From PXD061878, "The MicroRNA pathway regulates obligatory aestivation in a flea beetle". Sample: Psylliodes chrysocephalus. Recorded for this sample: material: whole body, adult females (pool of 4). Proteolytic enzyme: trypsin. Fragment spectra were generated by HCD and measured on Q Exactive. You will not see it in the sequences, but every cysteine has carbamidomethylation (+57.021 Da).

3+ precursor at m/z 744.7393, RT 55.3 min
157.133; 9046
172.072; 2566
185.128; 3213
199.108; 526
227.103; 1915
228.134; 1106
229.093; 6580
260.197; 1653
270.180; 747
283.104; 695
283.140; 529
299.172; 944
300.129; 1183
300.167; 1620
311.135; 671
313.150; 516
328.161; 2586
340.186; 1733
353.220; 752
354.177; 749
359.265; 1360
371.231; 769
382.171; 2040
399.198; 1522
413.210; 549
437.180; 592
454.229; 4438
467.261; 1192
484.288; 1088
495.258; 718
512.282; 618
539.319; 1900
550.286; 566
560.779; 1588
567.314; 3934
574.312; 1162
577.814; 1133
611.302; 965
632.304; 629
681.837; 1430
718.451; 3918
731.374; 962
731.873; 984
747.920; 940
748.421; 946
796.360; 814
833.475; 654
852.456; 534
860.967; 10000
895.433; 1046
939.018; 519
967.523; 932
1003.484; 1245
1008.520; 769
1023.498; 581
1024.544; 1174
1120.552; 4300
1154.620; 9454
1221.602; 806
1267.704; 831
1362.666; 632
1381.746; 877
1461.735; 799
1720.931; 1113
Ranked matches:
1) AINGGVPELNIPSHDPYVVIK 99%
Modified residues: none | Elemental formula: C102H162N26O30 | Monoisotopic mass: 2231.1950 Da | Error: +0.5 ppm | Share of listed intensity explained: 70% | Protein: Uncharacterized protein (PSYICH_LOCUS2310, A0A9P0G453) | Location: 34-54 | Organism: Psylliodes chrysocephalus | Measured neutral mass: 2231.196 Da
Ion assignments:
a2: 157.133
int(NG): 172.072
b2: 185.128
int(PE-CO): 199.108
int(PE): 227.103
int(IN): 228.134
int(NGG): 229.093
y2: 260.197
b3: 299.172
int(NGGV): 328.161
int(PEL): 340.186
y3: 359.265
b5: 413.210
int(PSHD): 437.180
int(PELN): 454.229
a6: 484.288
b6-NH3: 495.258
b6: 512.282
int(PELNI): 567.314
y10²⁺: 577.814
y6: 718.451
y13²⁺: 747.920
y13²⁺ 13C: 748.421
y7: 833.475
y15-NH3²⁺: 852.456
y15²⁺: 860.967
y17²⁺: 939.018
y18²⁺: 967.523
y19²⁺: 1024.544
y10: 1154.620
y11: 1267.704
y12: 1381.746
y15: 1720.931